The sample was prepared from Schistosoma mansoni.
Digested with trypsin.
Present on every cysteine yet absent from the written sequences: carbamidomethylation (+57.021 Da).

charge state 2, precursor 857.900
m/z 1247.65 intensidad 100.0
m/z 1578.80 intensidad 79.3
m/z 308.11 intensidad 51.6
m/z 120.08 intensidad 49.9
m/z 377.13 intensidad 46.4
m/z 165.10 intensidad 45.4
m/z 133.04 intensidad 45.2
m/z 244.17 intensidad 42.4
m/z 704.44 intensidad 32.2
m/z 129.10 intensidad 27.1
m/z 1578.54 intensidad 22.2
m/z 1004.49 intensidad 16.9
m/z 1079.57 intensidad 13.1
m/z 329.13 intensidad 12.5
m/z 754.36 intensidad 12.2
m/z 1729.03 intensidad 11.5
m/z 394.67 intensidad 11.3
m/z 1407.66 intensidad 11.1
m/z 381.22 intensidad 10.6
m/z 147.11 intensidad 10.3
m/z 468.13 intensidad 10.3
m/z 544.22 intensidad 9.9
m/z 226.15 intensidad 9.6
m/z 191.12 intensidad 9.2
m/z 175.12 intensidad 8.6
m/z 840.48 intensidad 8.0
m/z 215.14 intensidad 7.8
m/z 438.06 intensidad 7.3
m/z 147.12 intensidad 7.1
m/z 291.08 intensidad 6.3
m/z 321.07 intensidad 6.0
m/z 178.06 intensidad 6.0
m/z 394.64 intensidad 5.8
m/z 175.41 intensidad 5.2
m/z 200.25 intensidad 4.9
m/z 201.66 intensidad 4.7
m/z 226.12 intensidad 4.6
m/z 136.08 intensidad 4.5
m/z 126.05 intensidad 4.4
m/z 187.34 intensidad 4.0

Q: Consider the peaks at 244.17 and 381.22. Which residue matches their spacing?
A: The separation is 137.05, consistent with histidine (H) at residue mass 137.06.

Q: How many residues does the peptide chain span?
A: 14 amino acid residues.

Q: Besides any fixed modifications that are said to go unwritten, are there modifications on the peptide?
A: The answer is no.

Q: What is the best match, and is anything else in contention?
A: FCCPASQCPIIHPK
Estimated probability: 99%

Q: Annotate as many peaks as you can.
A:
120.08: F immonium
129.10: y1-H2O
133.04: C(cam) immonium
147.11: y1
226.15: y2-H2O
244.17: y2
308.11: b2
321.07: CC internal
329.13: CPA internal
381.22: y3
468.13: b3
544.22: PASQC internal
704.44: y6
1079.57: y9
1247.65: y11

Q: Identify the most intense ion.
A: m/z 1247.65 is assigned as y11, that is, the last 11 residues (PASQCPIIHPK), charge 1+.

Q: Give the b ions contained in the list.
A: b2 and b3.

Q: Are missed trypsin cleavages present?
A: No, none.